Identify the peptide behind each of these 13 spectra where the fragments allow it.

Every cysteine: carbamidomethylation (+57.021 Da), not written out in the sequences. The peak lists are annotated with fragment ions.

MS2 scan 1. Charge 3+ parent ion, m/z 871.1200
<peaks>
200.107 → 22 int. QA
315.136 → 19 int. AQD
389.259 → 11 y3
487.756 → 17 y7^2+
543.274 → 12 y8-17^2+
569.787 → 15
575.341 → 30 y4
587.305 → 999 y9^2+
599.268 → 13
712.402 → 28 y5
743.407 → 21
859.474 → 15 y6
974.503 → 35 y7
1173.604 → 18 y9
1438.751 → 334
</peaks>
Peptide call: [Carbamyl]-INIMIEPQATRKAQDFHWLTR
Match probability: 90%
Cleavages seen: 6 of 20
Source protein: 2-hydroxyacyl-CoA lyase 1 (HACL1, Q9UJ83)
Protein positions: 555-575
Protein's organism: Homo sapiens
Measured neutral mass: 2610.338 Da

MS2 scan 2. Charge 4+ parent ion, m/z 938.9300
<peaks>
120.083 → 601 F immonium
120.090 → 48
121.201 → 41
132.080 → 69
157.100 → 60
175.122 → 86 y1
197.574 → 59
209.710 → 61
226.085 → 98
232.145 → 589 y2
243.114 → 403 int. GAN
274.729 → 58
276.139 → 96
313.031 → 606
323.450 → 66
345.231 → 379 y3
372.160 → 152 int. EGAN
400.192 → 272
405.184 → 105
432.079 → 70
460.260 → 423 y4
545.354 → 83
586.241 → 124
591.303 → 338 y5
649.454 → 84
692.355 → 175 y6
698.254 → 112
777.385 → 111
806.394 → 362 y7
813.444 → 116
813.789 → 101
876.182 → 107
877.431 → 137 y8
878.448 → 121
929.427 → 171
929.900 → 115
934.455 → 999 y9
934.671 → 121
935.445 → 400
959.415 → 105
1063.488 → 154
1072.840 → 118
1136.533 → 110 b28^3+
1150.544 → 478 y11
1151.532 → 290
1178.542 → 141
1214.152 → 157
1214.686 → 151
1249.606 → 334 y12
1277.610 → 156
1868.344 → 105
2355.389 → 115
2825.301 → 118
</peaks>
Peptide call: [Carbamyl]-NYYTVFYHVQEQLPRDCFVVSEGANTMDIGR isolated at M+1
Match probability: 30%
Lower-ranked matches: [Carbamyl]-NYYTVFYHVQEQ[Deamidated]LPRDCFVVSEGANTMDIGR (prob. 25%); [Carbamyl]-NYYTVFYHVQ[Deamidated]EQLPRDCFVVSEGANTMDIGR (prob. 20%); [Carbamyl]-N[Deamidated]YYTVFYHVQEQLPRDCFVVSEGANTMDIGR (prob. 10%)
Source protein: 2-hydroxyacyl-CoA lyase 1 (HACL1, Q9UJ83)
Protein positions: 376-406
Protein's organism: Homo sapiens
Measured neutral mass: 3751.691 Da (M+1 peak)

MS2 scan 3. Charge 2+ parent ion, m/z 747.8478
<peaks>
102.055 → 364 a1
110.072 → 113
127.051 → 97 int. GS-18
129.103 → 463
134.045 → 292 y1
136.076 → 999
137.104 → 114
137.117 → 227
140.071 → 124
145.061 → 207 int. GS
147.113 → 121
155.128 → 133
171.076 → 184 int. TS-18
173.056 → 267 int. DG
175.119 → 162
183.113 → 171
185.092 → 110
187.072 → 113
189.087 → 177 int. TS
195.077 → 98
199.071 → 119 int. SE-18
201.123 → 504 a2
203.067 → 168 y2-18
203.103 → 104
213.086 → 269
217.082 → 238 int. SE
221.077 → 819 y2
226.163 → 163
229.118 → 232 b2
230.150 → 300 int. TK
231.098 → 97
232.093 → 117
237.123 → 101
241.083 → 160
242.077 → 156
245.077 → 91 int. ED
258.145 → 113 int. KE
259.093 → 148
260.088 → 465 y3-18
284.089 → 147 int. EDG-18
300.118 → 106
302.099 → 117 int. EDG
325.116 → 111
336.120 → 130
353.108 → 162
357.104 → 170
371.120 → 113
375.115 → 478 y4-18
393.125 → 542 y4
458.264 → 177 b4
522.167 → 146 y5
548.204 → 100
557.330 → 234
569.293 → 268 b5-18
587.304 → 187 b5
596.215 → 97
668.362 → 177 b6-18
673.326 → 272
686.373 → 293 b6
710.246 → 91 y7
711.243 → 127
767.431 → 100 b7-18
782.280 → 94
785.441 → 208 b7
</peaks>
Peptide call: EVTKEVVTSEDGSD
Match probability: 99%
Cleavages seen: 9 of 13
Source protein: Fibrinogen alpha chain (FGA, P02671)
Protein positions: 477-490
Protein's organism: Homo sapiens
Measured neutral mass: 1493.681 Da

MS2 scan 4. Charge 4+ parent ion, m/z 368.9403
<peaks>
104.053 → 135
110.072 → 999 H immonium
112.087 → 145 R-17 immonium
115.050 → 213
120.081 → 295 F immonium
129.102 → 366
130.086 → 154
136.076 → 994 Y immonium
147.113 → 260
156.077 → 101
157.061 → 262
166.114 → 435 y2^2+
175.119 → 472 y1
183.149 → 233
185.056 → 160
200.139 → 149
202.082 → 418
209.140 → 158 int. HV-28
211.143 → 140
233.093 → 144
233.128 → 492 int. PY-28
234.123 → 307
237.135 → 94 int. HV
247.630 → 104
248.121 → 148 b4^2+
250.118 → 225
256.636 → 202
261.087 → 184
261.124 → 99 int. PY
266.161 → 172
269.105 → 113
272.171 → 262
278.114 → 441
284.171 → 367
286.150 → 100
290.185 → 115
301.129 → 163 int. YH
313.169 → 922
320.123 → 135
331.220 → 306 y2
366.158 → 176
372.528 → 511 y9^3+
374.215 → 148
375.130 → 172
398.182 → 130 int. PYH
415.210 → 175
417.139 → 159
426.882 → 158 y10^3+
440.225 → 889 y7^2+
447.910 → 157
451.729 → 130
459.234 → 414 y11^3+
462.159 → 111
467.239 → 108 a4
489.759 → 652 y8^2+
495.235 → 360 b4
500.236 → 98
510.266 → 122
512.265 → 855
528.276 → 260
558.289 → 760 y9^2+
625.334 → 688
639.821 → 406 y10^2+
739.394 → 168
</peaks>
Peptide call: PPYHVGQTFDRR
Match probability: 99%
Cleavages seen: 7 of 11
Source protein: Y-box-binding protein 3 (YBX3, P16989)
Protein positions: 238-249
Protein's organism: Homo sapiens
Measured neutral mass: 1471.732 Da

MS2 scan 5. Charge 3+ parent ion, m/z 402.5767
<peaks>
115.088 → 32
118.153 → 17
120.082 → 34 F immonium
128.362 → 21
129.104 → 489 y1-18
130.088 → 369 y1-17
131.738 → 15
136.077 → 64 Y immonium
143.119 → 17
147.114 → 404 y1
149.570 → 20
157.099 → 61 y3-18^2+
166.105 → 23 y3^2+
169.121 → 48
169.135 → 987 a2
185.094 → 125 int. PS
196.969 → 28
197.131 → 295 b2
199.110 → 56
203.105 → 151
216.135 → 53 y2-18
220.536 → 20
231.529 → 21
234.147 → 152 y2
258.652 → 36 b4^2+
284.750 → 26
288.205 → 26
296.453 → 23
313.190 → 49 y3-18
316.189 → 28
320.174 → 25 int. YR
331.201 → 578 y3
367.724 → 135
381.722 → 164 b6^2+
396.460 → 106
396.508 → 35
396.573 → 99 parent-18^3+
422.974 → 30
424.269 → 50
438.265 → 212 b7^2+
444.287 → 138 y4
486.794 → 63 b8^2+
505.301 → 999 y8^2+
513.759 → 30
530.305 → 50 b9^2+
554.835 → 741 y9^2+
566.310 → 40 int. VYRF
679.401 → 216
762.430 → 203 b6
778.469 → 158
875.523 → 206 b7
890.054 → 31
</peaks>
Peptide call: PVYRFVLPSK
Match probability: 99%
Cleavages seen: 7 of 9
Source protein: Platelet glycoprotein 4 (CD36, P16671)
Protein positions: 289-298
Protein's organism: Homo sapiens
Measured neutral mass: 1204.708 Da

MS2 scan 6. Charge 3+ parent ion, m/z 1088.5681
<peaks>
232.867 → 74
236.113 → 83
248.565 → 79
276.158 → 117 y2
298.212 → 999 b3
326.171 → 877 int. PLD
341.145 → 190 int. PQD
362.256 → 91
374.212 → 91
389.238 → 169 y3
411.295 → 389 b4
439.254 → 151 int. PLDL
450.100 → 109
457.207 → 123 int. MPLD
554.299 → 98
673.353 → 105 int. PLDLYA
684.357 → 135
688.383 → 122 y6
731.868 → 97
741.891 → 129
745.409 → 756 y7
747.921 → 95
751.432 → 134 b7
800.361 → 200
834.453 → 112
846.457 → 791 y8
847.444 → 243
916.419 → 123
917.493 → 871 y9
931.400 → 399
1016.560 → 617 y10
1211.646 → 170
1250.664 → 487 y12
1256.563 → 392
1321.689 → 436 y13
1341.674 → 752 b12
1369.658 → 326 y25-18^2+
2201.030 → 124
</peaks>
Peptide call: AILLPQDPSFQMPLDLYAYAVATGDALLEK
Match probability: 90%
Cleavages seen: 13 of 29
Source protein: Galectin-3-binding protein (LGALS3BP, Q08380)
Protein positions: 248-277
Protein's organism: Homo sapiens
Measured neutral mass: 3262.682 Da

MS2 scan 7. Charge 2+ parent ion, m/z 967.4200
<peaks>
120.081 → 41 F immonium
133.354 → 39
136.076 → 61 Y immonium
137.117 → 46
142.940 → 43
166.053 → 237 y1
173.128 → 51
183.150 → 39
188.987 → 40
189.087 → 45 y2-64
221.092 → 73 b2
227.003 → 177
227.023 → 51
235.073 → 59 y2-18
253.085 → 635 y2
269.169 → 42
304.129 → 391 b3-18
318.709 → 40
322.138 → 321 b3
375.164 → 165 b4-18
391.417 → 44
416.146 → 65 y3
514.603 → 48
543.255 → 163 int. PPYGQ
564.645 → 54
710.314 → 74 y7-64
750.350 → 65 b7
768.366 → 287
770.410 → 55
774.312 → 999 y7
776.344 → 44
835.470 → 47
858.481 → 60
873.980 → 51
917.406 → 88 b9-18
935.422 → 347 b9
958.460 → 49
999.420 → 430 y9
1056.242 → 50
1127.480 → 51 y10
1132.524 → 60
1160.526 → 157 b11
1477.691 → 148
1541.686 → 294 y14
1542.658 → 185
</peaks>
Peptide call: GYTAPPYGQPQPGFGYSM[Oxidation]
Match probability: 90%
Cleavages seen: 10 of 17
Source protein: Clathrin heavy chain 1 (CLTC, Q00610)
Protein positions: 1658-1675
Protein's organism: Homo sapiens
Measured neutral mass: 1932.825 Da

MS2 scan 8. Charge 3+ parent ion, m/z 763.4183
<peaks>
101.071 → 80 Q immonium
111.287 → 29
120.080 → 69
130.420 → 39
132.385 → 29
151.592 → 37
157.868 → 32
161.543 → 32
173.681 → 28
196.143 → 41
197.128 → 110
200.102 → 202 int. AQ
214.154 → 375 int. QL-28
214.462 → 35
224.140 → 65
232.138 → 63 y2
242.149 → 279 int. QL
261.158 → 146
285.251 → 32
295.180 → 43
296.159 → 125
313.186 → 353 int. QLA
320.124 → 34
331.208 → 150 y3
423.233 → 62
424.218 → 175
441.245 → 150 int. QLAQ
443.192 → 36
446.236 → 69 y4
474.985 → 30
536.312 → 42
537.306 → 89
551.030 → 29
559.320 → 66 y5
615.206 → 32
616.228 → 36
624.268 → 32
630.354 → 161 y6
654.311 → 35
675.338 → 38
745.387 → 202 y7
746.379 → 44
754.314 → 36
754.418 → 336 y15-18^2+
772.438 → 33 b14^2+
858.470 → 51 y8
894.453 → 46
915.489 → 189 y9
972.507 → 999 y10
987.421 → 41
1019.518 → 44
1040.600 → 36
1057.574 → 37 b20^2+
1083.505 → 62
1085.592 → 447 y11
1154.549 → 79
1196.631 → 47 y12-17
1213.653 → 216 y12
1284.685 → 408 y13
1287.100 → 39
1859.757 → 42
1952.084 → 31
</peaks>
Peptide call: [Acetyl]-GEKIHRQLAQLGGLDALDVGR
Match probability: 99%
Cleavages seen: 13 of 20
Source protein: ADP-ribosylhydrolase ARH1 (ADPRH, P54922)
Protein positions: 30-50
Protein's organism: Homo sapiens
Measured neutral mass: 2287.233 Da

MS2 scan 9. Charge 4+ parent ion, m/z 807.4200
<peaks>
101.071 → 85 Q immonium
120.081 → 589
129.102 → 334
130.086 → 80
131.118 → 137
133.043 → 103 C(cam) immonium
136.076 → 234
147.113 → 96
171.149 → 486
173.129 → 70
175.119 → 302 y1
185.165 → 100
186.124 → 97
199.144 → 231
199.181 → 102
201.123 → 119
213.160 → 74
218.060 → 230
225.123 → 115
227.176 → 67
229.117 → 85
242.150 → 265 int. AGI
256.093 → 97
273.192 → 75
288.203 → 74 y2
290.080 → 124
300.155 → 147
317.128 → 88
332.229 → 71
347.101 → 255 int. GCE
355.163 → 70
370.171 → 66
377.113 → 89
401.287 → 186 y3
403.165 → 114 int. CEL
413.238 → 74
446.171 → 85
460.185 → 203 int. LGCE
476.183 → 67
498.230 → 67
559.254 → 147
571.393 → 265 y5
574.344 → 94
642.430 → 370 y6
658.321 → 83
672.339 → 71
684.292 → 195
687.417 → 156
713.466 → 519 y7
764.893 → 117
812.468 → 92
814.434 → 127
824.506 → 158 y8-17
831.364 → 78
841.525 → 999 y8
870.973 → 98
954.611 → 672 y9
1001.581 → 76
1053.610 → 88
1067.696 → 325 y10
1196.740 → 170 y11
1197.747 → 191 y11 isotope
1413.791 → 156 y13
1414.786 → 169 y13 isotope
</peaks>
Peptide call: M[Oxidation]QDGLDLPSETDLRILGCELIQAAGILLR
Match probability: 90%
Cleavages seen: 11 of 28
Source protein: Cyclin-L1 (CCNL1, Q9UK58)
Protein positions: 70-98
Protein's organism: Homo sapiens
Measured neutral mass: 3225.651 Da

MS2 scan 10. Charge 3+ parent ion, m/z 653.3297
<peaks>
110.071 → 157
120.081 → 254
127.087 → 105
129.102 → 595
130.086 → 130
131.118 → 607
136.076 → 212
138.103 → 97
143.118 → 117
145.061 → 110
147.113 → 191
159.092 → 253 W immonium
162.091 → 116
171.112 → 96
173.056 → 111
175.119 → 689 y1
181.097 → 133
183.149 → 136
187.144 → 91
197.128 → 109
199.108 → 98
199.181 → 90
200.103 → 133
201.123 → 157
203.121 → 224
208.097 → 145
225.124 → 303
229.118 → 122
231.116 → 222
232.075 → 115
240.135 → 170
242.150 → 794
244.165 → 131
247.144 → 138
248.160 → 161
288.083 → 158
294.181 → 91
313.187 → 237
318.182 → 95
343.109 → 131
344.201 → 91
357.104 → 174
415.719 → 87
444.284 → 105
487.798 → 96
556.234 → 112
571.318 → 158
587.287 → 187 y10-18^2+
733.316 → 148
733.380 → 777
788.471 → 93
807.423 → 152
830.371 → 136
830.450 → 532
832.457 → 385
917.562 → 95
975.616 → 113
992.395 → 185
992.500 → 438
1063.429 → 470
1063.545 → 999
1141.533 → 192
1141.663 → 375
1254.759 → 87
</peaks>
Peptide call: [Acetyl]-AIPQAMLQACVGSWLDR
Match probability: 60%
Lower-ranked matches: DGDSVMVLPTIPEEEAKK (prob. 15%)
Measured neutral mass: 1956.967 Da

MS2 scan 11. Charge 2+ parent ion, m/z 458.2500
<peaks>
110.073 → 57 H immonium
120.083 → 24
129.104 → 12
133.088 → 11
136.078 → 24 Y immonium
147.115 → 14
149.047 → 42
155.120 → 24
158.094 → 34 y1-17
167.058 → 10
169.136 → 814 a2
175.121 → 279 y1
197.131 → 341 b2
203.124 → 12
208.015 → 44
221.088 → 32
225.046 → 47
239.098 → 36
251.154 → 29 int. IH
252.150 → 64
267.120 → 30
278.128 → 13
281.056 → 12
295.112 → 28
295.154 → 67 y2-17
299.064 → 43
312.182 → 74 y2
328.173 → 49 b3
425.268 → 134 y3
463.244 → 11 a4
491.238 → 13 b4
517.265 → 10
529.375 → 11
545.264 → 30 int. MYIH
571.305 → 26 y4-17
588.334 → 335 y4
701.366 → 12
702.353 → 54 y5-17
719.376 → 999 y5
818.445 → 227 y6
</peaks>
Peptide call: PVMYIHR
Match probability: 99%
Cleavages seen: 6 of 6
Source protein: Smad nuclear-interacting protein 1 (SNIP1, Q8TAD8)
Protein positions: 271-277
Protein's organism: Homo sapiens
Measured neutral mass: 914.485 Da

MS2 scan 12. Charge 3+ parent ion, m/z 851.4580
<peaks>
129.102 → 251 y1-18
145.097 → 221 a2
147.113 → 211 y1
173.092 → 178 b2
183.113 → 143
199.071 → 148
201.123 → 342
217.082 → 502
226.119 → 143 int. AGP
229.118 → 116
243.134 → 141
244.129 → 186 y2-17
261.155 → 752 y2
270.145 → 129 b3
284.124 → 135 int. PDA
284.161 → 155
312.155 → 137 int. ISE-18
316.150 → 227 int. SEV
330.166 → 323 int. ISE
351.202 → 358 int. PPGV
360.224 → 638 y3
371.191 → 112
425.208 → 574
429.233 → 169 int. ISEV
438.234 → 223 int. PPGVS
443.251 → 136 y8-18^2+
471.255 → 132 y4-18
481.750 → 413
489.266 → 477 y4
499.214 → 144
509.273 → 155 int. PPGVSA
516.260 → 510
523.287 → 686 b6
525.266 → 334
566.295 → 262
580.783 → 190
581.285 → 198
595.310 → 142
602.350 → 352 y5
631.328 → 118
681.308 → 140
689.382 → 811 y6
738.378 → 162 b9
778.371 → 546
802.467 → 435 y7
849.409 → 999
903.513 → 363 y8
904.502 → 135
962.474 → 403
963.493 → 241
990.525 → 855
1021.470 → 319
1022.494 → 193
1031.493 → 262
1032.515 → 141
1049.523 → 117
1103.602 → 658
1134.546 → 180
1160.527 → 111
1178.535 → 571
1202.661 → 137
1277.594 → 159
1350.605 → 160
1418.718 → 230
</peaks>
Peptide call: TAPPGVSAGPDAISEVLSTLSLEVNK
Match probability: 90%
Cleavages seen: 12 of 25
Source protein: Lipopolysaccharide-responsive and beige-like anchor protein (LRBA, P50851)
Protein positions: 1625-1650
Protein's organism: Homo sapiens
Measured neutral mass: 2551.352 Da

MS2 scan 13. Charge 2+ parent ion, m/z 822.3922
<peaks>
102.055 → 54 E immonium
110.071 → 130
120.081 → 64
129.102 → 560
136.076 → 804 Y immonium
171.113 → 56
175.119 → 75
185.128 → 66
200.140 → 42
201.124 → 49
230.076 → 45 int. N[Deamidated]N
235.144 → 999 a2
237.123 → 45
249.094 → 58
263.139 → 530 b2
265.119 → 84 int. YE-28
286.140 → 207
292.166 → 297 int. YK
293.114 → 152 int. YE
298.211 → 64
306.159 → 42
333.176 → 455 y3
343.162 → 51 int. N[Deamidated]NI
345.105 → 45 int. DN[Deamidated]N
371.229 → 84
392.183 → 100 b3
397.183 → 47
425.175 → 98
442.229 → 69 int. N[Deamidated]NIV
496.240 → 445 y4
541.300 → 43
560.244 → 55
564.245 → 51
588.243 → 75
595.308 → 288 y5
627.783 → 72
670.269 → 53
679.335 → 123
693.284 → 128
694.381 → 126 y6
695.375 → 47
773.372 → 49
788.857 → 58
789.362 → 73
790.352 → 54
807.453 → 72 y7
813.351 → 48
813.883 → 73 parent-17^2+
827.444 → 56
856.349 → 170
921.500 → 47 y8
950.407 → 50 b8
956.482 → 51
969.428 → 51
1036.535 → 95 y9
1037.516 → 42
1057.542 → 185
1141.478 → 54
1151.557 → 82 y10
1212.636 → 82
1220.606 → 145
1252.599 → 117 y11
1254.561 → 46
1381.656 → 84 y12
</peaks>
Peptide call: VYETDN[Deamidated]NIVVYKGE
Match probability: 95%
Lower-ranked matches: VYETDNN[Deamidated]IVVYKGE (prob. 5%)
Cleavages seen: 10 of 13
Source protein: 6-pyruvoyl tetrahydrobiopterin synthase (PTS, Q03393)
Protein positions: 132-145
Protein's organism: Homo sapiens
Measured neutral mass: 1642.770 Da

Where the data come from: Sample organism: Homo sapiens. The technique used to fragment the peptides was HCD.